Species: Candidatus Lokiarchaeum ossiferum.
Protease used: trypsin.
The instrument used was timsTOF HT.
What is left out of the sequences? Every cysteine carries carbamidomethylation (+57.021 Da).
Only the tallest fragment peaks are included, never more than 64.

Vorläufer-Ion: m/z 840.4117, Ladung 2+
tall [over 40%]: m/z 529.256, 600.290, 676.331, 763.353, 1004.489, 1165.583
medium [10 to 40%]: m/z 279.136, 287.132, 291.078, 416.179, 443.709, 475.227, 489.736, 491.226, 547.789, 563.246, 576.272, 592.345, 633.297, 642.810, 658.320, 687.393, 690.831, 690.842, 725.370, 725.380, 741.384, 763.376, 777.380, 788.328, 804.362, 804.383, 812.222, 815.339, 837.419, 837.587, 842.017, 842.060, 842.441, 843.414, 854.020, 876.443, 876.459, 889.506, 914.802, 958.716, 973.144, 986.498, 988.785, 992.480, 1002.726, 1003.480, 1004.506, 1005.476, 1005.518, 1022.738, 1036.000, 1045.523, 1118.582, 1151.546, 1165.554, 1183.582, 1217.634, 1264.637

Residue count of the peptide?
15 residues in total.

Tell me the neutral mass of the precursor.
1678.809 Da, from (m/z − 1.00728) × 2.

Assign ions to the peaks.
529.26  y4
600.29  y5
763.35  y6
876.44  y7
1004.51  y8
1264.64  y10
725.37  y13 2+
416.18  b5
563.25  b6
676.33  b7
804.38  b8
658.32  b7-H2O
1005.52  y8 13C

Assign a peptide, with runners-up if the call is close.
  TEGGAFIQIYAPCPR (99%)

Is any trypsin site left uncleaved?
Count: 0.